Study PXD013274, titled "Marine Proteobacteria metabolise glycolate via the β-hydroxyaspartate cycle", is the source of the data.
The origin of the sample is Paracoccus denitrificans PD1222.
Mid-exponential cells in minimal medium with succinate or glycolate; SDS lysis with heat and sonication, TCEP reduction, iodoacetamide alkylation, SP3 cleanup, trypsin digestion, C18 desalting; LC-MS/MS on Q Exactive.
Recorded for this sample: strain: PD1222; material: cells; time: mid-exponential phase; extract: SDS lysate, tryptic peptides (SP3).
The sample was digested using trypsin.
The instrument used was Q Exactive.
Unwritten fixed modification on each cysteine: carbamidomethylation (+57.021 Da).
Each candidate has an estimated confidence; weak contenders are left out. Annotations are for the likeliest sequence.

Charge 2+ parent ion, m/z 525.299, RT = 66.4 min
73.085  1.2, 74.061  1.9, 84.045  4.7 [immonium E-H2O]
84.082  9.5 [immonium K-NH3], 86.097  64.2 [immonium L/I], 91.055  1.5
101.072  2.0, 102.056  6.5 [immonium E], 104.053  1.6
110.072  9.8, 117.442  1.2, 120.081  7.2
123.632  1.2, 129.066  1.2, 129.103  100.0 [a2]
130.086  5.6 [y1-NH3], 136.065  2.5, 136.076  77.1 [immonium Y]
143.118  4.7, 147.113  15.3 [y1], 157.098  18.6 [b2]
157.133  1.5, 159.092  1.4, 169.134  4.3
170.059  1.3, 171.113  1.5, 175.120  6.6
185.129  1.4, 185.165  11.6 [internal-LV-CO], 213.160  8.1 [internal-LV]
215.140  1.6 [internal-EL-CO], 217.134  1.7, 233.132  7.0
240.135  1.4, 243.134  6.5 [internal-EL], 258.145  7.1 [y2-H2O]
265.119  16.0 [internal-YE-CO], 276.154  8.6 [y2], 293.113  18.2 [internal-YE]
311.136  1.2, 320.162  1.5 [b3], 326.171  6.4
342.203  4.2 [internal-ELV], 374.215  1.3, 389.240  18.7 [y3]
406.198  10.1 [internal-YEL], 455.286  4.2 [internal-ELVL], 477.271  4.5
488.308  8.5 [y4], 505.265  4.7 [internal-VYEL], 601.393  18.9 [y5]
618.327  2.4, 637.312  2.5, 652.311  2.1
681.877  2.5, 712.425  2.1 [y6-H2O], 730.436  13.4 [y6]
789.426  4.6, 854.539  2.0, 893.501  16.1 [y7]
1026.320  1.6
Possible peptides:
  GVYELVLEK	0.99
PTMs: none; Order not shown by the fragments: G1-V2